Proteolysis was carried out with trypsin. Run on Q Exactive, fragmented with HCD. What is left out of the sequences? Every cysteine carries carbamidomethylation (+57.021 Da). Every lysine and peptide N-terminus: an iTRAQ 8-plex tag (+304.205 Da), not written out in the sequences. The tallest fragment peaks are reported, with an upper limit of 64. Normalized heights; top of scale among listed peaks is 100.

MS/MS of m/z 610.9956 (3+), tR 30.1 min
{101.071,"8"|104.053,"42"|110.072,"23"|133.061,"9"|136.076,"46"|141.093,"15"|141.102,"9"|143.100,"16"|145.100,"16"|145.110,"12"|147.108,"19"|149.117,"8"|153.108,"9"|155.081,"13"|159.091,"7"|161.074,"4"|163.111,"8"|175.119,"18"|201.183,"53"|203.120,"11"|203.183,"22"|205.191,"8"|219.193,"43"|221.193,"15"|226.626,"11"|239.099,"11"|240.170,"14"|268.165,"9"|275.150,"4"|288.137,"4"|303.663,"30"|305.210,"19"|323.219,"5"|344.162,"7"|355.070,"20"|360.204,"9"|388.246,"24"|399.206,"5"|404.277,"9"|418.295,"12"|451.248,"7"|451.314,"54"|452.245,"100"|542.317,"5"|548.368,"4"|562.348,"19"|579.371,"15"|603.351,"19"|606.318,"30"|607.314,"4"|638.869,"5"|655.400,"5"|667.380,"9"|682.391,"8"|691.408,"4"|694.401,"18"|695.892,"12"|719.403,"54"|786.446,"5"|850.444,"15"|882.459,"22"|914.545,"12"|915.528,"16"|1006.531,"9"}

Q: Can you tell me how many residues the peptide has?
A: The peptide has 11 residues.

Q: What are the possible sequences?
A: M(ox)PGIMVGMDQK
Estimated confidence: firm, 99%
Other contenders: none in contention

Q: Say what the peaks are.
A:
b1 452.245
y1 451.314
b4 719.403
imm M 104.053
b3 606.318
y5 882.459
tag ion 305.210
y2-17 562.348
y3 694.401
b5 850.444
y2 579.371
b7 1006.531
int(PGI) 268.165
imm Q 101.071
b3-64 542.317
b4-64 655.400
b5-64 786.446
int(PGIM) 399.206
a4 691.408
int(MVG) 288.137

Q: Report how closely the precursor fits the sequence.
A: The expected m/z is 610.9960, making the error -0.7 ppm.

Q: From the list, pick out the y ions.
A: y1, y2, y3 and y5.

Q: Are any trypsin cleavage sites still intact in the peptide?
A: None were missed.